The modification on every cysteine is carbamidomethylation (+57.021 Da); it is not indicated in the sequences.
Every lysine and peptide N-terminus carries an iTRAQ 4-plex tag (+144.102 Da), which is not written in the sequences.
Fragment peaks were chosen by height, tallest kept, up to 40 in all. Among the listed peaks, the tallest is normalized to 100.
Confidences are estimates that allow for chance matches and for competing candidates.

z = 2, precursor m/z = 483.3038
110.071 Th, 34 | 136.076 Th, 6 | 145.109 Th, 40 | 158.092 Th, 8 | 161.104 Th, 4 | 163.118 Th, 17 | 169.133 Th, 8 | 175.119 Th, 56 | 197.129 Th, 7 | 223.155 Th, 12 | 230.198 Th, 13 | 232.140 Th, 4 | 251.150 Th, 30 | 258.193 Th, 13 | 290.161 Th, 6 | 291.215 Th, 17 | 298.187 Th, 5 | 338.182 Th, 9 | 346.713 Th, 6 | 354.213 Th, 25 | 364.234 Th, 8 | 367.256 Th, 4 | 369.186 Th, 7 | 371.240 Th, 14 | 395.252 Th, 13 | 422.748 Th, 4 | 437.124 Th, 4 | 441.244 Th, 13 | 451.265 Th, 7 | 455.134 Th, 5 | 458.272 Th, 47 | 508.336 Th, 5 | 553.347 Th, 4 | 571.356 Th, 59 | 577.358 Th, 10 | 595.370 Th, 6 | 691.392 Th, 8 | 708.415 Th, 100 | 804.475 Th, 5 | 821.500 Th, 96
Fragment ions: 175.119 = y1, 371.240 = y3, 458.272 = y4, 571.356 = y5, 708.415 = y6, 258.193 = b1, 395.252 = b2, 508.336 = b3, 595.370 = b4, 298.187 = b4²⁺, 346.713 = b5²⁺, 158.092 = y1-NH3, 354.213 = y3-NH3, 441.244 = y4-NH3, 553.347 = y5-H2O, 691.392 = y6-NH3, 577.358 = b4-H2O, 230.198 = a1, 367.256 = a2, 169.133 = PV-CO internal, 197.129 = PV internal, 223.155 = HL-CO internal, 251.150 = HL internal, 338.182 = HLS internal, 110.071 = immonium H, 145.109 = whole tag
Sequence: LHLSPVR (confidence 98%)
Modified residues: only the fixed ones
Theoretical neutral mass: 964.5940 Da
Precursor mass error: -1.0 ppm
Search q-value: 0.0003
Precursor neutral mass: 964.593 Da

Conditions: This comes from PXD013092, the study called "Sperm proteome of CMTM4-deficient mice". Sampled organism(s): Mus musculus. Digestion was done with trypsin. The measurements were made on Q Exactive.